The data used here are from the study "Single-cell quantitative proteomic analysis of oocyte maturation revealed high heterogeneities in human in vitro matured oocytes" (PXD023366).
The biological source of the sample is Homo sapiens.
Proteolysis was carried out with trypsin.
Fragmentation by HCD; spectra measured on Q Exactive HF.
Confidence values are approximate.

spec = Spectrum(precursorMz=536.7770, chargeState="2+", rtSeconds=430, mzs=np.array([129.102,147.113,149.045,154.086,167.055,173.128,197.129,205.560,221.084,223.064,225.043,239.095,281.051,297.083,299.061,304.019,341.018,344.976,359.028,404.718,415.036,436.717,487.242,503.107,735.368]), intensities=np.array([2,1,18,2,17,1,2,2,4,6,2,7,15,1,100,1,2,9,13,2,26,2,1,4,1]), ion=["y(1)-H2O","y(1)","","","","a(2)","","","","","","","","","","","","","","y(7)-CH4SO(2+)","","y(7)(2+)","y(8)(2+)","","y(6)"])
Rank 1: VTHELQAM(ox)K
Chance of being right: 90%
Modifications: oxidation on M8 | Monoisotopic mass: 1071.5383 Da | Precursor mass error: +1.1 ppm | Backbone bonds with an ion: 4 of 8 | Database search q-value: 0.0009 | Taxon: Homo sapiens | Precursor neutral mass: 1071.539 Da